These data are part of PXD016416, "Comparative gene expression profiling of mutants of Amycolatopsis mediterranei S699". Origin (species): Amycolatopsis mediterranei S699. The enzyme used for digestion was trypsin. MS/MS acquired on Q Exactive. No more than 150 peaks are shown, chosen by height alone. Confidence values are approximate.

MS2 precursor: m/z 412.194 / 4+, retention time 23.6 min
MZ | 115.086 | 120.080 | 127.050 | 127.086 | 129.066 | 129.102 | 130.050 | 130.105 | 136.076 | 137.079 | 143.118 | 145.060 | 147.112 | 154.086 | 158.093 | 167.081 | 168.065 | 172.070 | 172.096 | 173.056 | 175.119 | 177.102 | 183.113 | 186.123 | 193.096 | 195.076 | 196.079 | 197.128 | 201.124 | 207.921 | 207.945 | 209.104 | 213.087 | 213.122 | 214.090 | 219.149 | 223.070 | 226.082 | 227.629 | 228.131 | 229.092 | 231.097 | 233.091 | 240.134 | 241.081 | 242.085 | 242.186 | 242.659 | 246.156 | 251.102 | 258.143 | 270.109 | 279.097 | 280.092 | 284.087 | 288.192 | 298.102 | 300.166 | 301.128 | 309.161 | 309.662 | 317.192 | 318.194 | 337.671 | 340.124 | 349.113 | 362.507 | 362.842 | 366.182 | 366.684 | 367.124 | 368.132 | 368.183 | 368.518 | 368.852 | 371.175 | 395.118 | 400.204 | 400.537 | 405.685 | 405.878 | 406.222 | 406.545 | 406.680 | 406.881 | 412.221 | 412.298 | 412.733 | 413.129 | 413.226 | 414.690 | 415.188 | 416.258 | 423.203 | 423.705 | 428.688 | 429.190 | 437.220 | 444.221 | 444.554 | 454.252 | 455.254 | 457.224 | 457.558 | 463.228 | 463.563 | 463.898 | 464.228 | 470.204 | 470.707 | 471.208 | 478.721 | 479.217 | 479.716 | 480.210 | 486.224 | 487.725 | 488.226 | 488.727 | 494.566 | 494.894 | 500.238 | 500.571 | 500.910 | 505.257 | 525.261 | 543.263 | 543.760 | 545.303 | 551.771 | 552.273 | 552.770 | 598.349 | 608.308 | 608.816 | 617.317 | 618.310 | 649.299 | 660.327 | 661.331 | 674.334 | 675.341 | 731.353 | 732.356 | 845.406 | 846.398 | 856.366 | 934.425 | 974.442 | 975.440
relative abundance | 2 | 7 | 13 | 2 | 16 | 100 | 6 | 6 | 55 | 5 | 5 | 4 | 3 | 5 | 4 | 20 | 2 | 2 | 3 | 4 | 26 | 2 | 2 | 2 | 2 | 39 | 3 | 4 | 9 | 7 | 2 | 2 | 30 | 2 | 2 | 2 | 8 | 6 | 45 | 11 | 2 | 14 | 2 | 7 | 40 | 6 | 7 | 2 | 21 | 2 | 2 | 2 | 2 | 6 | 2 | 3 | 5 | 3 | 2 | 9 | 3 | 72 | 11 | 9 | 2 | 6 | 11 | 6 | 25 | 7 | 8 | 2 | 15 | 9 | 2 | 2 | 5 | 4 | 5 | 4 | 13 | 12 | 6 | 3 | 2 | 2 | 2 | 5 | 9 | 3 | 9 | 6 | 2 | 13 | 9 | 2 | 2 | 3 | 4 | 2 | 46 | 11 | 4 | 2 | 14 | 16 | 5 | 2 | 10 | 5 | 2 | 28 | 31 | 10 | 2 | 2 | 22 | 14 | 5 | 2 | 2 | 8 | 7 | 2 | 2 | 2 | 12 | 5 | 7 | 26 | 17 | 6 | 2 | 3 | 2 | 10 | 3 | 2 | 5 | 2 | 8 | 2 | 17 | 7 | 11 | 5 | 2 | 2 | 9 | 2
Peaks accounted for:
175.119	y1 +R
246.156	y2 +A
317.192	y3 +A
454.252	y4 +H
227.629	y4²⁺
617.317	y5 +Y
309.161	y5²⁺
674.334	y6 +G
337.671	y6²⁺
731.353	y7 +G
366.182	y7²⁺
845.406	y8 +N
423.203	y8²⁺
974.442	y9 +E
487.725	y9²⁺
551.771	y10²⁺ +K
368.183	y10³⁺
608.308	y11²⁺ +L
405.878	y11³⁺
444.221	y12³⁺ +D
463.228	y13³⁺ +G
158.093	y1-NH3
300.166	y3-NH3
437.220	y4-NH3
414.690	y8-NH3²⁺
478.721	y9-H2O²⁺
543.263	y10-NH3²⁺
241.081	b2-H2O
298.102	b3-H2O
231.097	a2
145.060	internal GD-CO
172.070	internal NG
173.056	internal GD
209.104	internal HA
229.092	internal NGG
240.134	internal KE-H2O
242.186	internal LK
258.143	internal KE
301.128	internal YH
429.190	internal GYHA
136.076	Imm-Y
137.079	Imm-Y M+1
228.131	y4²⁺ M+1
242.085	b2-H2O M+1
309.662	y5²⁺ M+1
318.194	y3 M+1
366.684	y7²⁺ M+1
368.518	y10³⁺ M+1
368.852	y10³⁺ M+2
415.188	y8-NH3²⁺ M+1
423.705	y8²⁺ M+1
444.554	y12³⁺ M+1
455.254	y4 M+1
463.563	y13³⁺ M+1
463.898	y13³⁺ M+2
488.226	y9²⁺ M+1
488.727	y9²⁺ M+2
543.760	y10-NH3²⁺ M+1
552.273	y10²⁺ M+1
552.770	y10²⁺ M+2
675.341	y6 M+1
732.356	y7 M+1
975.440	y9 M+1
Interpretation: EEGDLKENGGYHAAR (0.99)
Share of listed intensity explained: 59%; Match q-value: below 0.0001; Protein match: Transcription elongation factor GreA (greA, A0A9R0P5M4); Position in protein: 43-57; Taxon: Amycolatopsis mediterranei; Neutral mass: 1644.747 Da